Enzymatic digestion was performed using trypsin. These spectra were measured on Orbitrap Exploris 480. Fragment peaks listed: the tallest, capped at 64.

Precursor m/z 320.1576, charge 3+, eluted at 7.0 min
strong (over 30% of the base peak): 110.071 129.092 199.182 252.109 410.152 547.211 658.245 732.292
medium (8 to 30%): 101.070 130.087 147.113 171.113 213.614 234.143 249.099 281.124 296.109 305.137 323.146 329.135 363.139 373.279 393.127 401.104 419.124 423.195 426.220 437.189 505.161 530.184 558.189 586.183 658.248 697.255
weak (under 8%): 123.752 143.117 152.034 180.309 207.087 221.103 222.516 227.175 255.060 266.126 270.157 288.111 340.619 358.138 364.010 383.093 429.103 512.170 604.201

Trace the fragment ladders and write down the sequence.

Precursor m/z 320.1576 at 3+ works out to 957.451 Da neutral mass.

y ladder, read from the C-terminal end, beginning with water plus a proton (19.018):
y1 147.113: +128.095 = K
y2 296.109: +148.996 = C(+45.99)
y3 410.152: +114.043 = N
y4 547.211: +137.059 = H
y6 732.292: +185.081 = a gap (could be A + N, or G + Q, in either order)
How far from the last y ion to MH+? 226.17 = a gap consistent with L/I + L/I

These singly charged ions give only part of the sequence: [gap 226.17][gap 185.081]HNC(+45.99)K.

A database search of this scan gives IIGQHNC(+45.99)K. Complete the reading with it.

- II: calculated 226.168, observed 226.17
- GQ: calculated 185.080, observed 185.081
Peptide mass: 957.452 Da (calculated).

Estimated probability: 99%
Fragment matches: 101.070 (imm. Q), 110.071 (imm. H), 130.087 (y1-NH3), 143.117 (int. IG-CO), 147.113 (y1), 171.113 (int. IG), 199.182 (a2), 227.175 (b2), 252.109 (int. HN), 266.126 (int. QH), 296.109 (y2), 323.146 (int. GQH), 358.138 (y6-NH3^2+), 393.127 (y3-NH3), 401.104 (int. HNC(+45.99)), 410.152 (y3), 423.195 (y7^2+), 437.189 (int. GQHN), 530.184 (y4-NH3), 547.211 (y4), 658.245 (y5-NH3), 732.292 (y6)